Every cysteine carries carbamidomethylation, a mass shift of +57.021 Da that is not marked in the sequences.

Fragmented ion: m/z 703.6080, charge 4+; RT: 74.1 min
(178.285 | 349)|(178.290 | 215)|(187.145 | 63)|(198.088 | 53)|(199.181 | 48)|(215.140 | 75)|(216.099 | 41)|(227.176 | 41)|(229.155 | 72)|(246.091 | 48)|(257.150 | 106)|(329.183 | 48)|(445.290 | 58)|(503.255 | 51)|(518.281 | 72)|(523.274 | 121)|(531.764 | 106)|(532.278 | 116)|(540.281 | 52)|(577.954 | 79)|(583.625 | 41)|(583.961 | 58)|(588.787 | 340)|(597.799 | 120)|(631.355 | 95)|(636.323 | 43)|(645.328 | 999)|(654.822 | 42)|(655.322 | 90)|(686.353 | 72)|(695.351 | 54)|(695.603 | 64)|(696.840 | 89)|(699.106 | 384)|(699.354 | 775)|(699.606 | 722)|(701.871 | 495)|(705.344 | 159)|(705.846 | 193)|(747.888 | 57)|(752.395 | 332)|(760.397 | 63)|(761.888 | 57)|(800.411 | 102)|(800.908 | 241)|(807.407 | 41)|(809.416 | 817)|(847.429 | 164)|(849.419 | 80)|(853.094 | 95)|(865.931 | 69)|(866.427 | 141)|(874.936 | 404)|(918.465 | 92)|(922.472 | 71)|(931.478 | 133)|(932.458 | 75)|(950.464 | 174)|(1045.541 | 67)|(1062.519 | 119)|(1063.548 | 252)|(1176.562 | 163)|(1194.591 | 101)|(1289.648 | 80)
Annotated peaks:
- 445.290: y4
- 631.355: y6 +AD
- 760.397: y7 +E
- 847.429: y8 +S
- 918.465: y9 +A
- 503.255: y10++ +S
- 1062.519: y11 +G
- 531.764: y11++
- 1176.562: y12 +N
- 588.787: y12++
- 1289.648: y13 +I
- 645.328: y13++
- 701.871: y14++ +I
- 752.395: y15++ +T
- 809.416: y16++ +N
- 874.936: y17++ +M
- 583.625: y17+++
- 931.478: y18++ +L
- 257.150: b2 +IE(+14.02)
- 686.353: b5 +KDW
- 849.419: b6 +Y
- 950.464: b7 +T
- 1063.548: b8 +L
- 532.278: b8++
- 1194.591: b9 +M
- 597.799: b9++
- 654.822: b10++ +N
- 705.344: b11++ +T
- 761.888: b12++ +I
- 636.323: y13-H2O++
- 800.411: y16-H2O++
- 800.908: y16-NH3++
- 865.931: y17-H2O++
- 922.472: y18-H2O++
- 932.458: b7-H2O
- 1045.541: b8-H2O
- 523.274: b8-H2O++
- 229.155: a2
- 699.106: prec-H2O++++
- 699.354: prec-NH3++++
- 187.145: int. TL-CO
- 198.088: int. NT-H2O
- 199.181: int. II-CO
- 215.140: int. TL
- 216.099: int. NT
- 227.176: int. II
- 246.091: int. MN
- 329.183: int. NTI
- 583.961: y17+++ isotope
- 699.606: prec-NH3++++ isotope
- 705.846: b11++ isotope
- 866.427: y17-H2O++ isotope
Interpretation: IE(+14.02)KDWYTLMNTIINGSASEADAARK
Confidence in the match: highly likely
Molecular formula: C122H195N33O41S
Intensity explained: 88%
Species: Escherichia coli
Neutral mass: 2810.403 Da

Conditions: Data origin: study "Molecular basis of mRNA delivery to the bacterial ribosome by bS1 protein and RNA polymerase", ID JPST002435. Species sampled: Escherichia coli. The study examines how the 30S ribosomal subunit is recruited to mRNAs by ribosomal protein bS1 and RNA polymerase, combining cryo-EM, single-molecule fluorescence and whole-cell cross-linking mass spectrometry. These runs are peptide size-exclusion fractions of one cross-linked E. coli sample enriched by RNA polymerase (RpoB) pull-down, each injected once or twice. Whole-cell cross-linking of E. coli, RpoB pull-down, digestion, peptide size-exclusion chromatography fractionation; LC-MS/MS on Orbitrap Fusion Lumos. The sample: fraction: peptide SEC fraction 7. Digestion of the proteins employed trypsin. The fragmentation method was HCD, and the measurements were made on Orbitrap Fusion Lumos.